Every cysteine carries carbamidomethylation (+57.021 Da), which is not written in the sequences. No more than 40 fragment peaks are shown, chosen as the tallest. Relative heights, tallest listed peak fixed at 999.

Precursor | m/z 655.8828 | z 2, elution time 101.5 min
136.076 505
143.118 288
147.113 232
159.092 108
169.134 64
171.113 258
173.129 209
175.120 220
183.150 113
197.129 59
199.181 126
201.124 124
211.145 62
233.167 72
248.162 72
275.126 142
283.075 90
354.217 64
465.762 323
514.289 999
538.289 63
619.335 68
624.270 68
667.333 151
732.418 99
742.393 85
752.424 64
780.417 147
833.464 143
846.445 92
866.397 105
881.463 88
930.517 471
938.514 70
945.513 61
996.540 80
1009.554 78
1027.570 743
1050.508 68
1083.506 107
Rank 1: GIIPPTIEELTK, 0.99
Mods: none
Formula: C60H103N13O19
Explained intensity: 60%
Cleavages seen: 8 of 11
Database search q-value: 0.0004
Precursor neutral mass: 1309.751 Da
Labelled peaks: a2 (143.118) | y1 (147.113) | b2 (171.113) | int. IP-CO (183.150) | int. IP (211.145) | y2 (248.162) | y8^2 (465.762) | y9^2 (514.289) | int. PPTIE (538.289) | y5 (619.335) | int. PPTIEE (667.333) | y6 (732.418) | y7 (833.464) | y8 (930.517) | y9-H2O (1009.554) | y9 (1027.570)

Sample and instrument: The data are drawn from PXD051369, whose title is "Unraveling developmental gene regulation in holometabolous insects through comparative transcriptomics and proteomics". Organism(s): Bombyx mori. Conditions of this sample: material: whole animal; time: pupa, day 3 post-pupation; stage: pupa. The sample was digested using trypsin. The spectra come from Orbitrap Exploris 480, and fragmentation was by HCD.